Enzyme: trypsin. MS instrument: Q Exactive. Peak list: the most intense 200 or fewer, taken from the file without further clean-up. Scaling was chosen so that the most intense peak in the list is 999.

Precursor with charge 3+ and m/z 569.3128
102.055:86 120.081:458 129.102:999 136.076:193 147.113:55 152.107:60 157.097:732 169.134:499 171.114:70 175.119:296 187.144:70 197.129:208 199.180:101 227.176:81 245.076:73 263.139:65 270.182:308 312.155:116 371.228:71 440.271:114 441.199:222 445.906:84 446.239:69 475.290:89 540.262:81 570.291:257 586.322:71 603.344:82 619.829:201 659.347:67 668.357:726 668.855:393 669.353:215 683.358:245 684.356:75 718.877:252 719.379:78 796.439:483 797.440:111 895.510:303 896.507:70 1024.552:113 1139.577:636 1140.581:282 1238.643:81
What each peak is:
y1+ +R: 175.119
y3+ +HK: 440.271
y5+ +NE: 683.358
y6+ +L: 796.439
y7+ +V: 895.510
y8+ +E: 1024.552
y9+ +D: 1139.577
y10+ +V: 1238.643
y10++: 619.829
y11++ +P: 668.357
y11+++: 445.906
y12++ +T: 718.877
b1+ +(+43.01)-L: 157.097
b2+ +L: 270.182
b3+ +T: 371.228
y11-H2O++: 659.347
a1+: 129.102
int PV-CO: 169.134
int PV: 197.129
int DE: 245.076
int PVD: 312.155
int PVDE: 441.199
int PVDEV: 540.262
imm(E): 102.055
y11+++ 13C: 446.239
y11++ 13C: 668.855
y11++ 13C2: 669.353
y5+ 13C: 684.356
y12++ 13C: 719.379
y6+ 13C: 797.440
y7+ 13C: 896.507
y9+ 13C: 1140.581
Rank 1: (+43.01)-LLTPVDEVLNEHKR
Estimated probability: 0.90
Modifications: carbamylation on the N-terminus
Elemental formula: C74H124N22O24
Mass error: +0.4 ppm
Matched intensity: 83%
Bond coverage: 11 of 13
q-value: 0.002
Neutral mass: 1704.917 Da
Order taken from the database: N10-E11, H12-K13